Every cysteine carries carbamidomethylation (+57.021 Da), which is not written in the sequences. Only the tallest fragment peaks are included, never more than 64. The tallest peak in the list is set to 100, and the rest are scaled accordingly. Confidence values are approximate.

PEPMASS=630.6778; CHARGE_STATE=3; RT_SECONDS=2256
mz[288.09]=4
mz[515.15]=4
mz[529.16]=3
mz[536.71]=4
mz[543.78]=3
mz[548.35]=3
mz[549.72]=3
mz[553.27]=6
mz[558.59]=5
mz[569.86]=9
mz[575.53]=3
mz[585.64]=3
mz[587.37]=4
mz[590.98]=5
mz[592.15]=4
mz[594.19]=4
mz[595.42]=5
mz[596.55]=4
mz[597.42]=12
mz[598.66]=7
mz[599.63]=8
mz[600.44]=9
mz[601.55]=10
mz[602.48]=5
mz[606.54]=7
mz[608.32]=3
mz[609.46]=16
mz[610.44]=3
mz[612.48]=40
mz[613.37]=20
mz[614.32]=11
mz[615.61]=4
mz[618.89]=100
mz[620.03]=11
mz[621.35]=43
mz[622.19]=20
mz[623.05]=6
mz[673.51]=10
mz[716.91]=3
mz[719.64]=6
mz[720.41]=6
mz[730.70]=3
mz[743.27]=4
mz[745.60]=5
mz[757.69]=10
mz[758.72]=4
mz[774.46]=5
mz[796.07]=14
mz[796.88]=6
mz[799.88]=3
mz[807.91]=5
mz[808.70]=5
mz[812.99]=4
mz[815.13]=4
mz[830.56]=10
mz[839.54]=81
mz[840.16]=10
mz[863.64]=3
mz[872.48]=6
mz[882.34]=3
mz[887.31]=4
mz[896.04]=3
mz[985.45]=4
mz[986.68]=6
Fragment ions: {"y(11)++": 595.42, "b(12)-H2O++": 600.44, "b(12)++": 609.46, "y(6)": 673.51, "y(13)++": 716.91, "y(7)": 774.46, "y(15)++": 796.07, "y(16)-H2O++": 830.56, "y(16)++": 839.54, "b(17)++": 872.48, "y(17)++": 896.04}
Suggested sequence: VLSTGDKVDNSTATLLQK
Estimated confidence: almost certain, 99%
Close rivals: nothing close
Modifications: none; Molecular formula: C80H140N22O30; Calculated monoisotopic mass: 1889.0106 Da; Precursor error: +0.5 ppm; Share of listed intensity explained: 25%; Cleavages seen: 8 of 17; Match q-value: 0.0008; Source protein: 60S acidic ribosomal protein P0 (Tb11.46.0001, Q386V3); Position in protein: 167-184; Organism: Trypanosoma brucei; Precursor neutral mass: 1889.012 Da

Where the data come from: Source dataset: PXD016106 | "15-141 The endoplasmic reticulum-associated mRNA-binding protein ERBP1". The specimen is from Trypanosoma brucei. Proteolysis: trypsin. Fragment spectra were generated by CID and measured on LTQ Orbitrap. Fragment m/z values are accurate only to about 0.5.